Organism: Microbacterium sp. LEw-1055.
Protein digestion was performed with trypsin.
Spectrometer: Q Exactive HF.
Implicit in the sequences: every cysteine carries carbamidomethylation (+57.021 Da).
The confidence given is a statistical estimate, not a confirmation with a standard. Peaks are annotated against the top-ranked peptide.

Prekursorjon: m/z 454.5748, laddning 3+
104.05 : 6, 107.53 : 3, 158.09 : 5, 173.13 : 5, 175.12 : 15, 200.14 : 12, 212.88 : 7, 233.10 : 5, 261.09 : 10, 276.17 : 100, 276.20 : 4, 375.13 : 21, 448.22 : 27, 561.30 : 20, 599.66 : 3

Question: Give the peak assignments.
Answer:
175.12,y1
276.17,y2
448.22,y4
561.30,y5
261.09,b2
375.13,b3
158.09,y1-NH3
233.10,a2
104.05,imm M

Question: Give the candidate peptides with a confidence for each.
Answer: MENILTVIGDTR (confidence 99%)